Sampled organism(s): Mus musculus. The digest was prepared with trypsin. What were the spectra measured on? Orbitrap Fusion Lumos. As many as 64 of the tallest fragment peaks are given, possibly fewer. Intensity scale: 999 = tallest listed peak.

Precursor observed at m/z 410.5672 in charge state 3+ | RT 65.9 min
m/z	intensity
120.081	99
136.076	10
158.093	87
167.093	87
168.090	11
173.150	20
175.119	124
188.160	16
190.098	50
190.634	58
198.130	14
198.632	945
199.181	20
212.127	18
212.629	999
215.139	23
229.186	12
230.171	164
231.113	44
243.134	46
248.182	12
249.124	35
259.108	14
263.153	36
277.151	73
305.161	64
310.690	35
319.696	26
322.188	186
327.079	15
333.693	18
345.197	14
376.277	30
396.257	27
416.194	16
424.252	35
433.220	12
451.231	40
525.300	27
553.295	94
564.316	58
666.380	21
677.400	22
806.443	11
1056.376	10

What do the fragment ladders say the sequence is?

With m/z 410.5672 and charge 3+, the precursor has a neutral mass of 1228.680 Da.

y ladder (C-terminus first), start = water + proton (19.018):
y1 175.119: +156.101 = R
y2 322.188: +147.069 = F
y3 451.231: +129.043 = E
y4 564.316: +113.085 = L/I
y5 677.400: +113.084 = L/I
y6 806.443: +129.043 = E
Going from the last y ion to the whole peptide (MH+): 423.24 = H(+57.02) with the terminal +229.16

b series, N-terminal end first, starting from the mass of a proton (1.007):
b1 424.252: +423.245 = H(+57.02) with the terminal +229.16
b2 553.295: +129.043 = E
b3 666.380: +113.085 = L/I

Peptide match [TMT6plex]-H[Carbamidomethyl]ELIEFR; calc. mass 1228.677 Da. The steps do not tell L from I, so the letters chosen there are not shown by the ladders.

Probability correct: 0.90
Matched peaks: 120.081 immonium F; 158.093 y_1-NH3; 175.119 y_1; 212.629 b_1++; 215.139 internal EL-CO; 230.171 intact tag; 243.134 internal EL; 277.151 b_2++; 305.161 y_2-NH3; 322.188 y_2; 333.693 b_3++; 396.257 a_1; 424.252 b_1; 433.220 y_3-H2O; 451.231 y_3; 525.300 a_2; 553.295 b_2; 564.316 y_4; 666.380 b_3; 677.400 y_5; 806.443 y_6